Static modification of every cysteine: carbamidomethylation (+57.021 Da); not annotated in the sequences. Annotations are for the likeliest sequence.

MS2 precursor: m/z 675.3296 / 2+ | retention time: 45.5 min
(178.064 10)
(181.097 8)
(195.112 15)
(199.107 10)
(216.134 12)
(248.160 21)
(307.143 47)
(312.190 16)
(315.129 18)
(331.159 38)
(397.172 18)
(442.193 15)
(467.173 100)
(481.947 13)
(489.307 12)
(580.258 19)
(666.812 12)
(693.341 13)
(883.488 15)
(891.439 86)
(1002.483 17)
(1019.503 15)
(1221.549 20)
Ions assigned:
y_2 +CK 307.143
y_3 +C 467.173
y_4 +I 580.258
y_5 +L 693.341
y_7 +PT 891.439
y_8 +Q 1019.503
y_10 +SD 1221.549
b_2 +KS 216.134
b_3 +D 331.159
b_8 883.488
b_2-17 199.107
b_4-17 442.193
parent-17^2 666.812
int. PTL 312.190
Match: KSDQPTLICCK
Posterior probability: 0.99
Modified residues: only the fixed ones; Calculated mass: 1348.6479 Da; Explained intensity: 76%; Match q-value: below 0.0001; Species: Pseudomonas aeruginosa; Observed mass: 1348.645 Da; Residues the ladder does not order: P5-T6, C10-K11

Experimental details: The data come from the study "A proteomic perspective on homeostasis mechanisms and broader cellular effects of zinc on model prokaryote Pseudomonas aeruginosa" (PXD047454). The biological material was derived from Pseudomonas aeruginosa PAO1. The sample: material: cells; medium: M9 minimal medium; time: 16 h (mid-log phase). Digestion: trypsin. Measured on Q Exactive.